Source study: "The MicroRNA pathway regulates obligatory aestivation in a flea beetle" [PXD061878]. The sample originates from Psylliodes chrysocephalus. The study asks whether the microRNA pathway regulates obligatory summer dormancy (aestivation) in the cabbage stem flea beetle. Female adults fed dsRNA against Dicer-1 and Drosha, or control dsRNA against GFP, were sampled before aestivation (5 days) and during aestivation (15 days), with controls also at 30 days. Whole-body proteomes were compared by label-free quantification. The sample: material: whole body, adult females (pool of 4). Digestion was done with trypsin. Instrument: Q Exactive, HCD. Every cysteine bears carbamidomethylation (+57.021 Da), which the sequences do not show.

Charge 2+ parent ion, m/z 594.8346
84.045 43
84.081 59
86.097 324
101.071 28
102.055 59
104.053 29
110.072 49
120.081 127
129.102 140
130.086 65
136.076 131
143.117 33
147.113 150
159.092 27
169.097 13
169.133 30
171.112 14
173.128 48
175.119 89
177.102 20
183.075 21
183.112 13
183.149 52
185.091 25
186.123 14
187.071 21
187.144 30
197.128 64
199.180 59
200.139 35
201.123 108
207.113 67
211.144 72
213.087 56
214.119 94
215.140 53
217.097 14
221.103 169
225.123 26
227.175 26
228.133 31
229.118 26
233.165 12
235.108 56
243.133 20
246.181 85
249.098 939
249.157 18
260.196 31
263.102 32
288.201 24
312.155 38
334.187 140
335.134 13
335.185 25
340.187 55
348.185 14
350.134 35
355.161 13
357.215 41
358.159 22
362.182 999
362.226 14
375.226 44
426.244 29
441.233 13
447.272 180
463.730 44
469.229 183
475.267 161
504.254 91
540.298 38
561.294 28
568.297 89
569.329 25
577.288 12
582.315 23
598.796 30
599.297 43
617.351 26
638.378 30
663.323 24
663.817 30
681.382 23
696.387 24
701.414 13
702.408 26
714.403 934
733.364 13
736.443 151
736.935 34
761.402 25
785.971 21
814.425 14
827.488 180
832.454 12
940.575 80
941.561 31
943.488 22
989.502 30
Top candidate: (pyro)-QHIIPLEEVK (0.99)
Modified residues: cyclisation to pyroglutamate on the N-terminus; Chemical formula: C55H89N13O16; Theoretical neutral mass: 1187.6550 Da; Error: -0.3 ppm; Cleavages seen: 7 of 9; Source protein: Pleckstrin homology domain-containing family F member 2 (PSYICH_LOCUS1933, A0A9P0G792); Protein's organism: Psylliodes chrysocephalus; Neutral mass: 1187.655 Da
Labelled peaks: 84.045: a1; 84.081: immonium K-NH3; 86.097: immonium L/I; 101.071: immonium Q; 102.055: immonium E; 110.072: immonium H; 129.102: y1-H2O; 130.086: y1-NH3; 147.113: y1; 183.149: int IP-CO; 199.180: int II-CO; 201.123: int EV-CO; 211.144: int IP; 215.140: int LE-CO; 221.103: a2; 225.123: int LE-H2O; 227.175: int II; 229.118: int EV; 243.133: int LE; 246.181: y2; 249.098: b2; 334.187: a3; 340.187: int PLE; 357.215: y3-H2O; 358.159: int EEV; 362.182: b3; 375.226: y3; 447.272: a4; 463.730: b8-NH3(2+); 469.229: int PLEE; 475.267: b4; 568.297: int PLEEV; 617.351: y5; 696.387: y6-H2O; 714.403: y6; 827.488: y7; 940.575: y8; 943.488: b8